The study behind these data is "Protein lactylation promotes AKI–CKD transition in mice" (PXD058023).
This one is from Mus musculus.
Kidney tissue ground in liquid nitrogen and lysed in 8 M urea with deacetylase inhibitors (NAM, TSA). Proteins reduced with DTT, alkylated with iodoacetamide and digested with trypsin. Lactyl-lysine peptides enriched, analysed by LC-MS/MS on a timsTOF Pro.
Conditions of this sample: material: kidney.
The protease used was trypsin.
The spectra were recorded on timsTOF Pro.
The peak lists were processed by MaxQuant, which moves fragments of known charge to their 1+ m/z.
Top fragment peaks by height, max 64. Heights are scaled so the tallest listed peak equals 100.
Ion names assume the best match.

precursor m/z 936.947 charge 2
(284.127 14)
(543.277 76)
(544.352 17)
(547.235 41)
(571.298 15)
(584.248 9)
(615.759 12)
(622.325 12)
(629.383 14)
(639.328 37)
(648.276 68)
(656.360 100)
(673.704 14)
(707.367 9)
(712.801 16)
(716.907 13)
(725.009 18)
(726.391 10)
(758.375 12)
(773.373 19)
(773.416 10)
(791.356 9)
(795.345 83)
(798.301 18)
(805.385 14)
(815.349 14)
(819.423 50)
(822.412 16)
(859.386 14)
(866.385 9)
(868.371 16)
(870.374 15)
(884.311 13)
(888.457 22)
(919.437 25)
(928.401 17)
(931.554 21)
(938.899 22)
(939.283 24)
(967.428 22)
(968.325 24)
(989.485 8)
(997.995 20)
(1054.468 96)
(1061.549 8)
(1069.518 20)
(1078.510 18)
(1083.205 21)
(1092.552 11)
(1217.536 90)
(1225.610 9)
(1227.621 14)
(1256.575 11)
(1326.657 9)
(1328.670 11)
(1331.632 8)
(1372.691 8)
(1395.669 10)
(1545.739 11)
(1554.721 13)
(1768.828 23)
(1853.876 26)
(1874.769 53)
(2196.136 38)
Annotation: b5 656.360, y9 1054.468, y10 1217.536, y6 795.345, b4 543.277, y5 648.276, b6 819.423, y4 547.235, b5-17 639.328, b7-18 888.457, y8 967.428, y13^2 822.412, b13 1554.721, b11 1326.657, y7 866.385, b10 1225.610, b8-18 989.485
Sequence: DNVK[hydroxyisobutyryl]IYSTAFTPMYH (90%)
Mods: hydroxyisobutyrylation on K4
Chemical formula: C86H125N19O26S
Share of listed intensity explained: 49%
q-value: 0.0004
Protein's organism: Mus musculus
Neutral mass: 1871.879 Da
Specificity: one end was not made by the enzyme
Residues whose order the peaks leave open: D1-N2, V3-K4, P12-M13, Y14-H15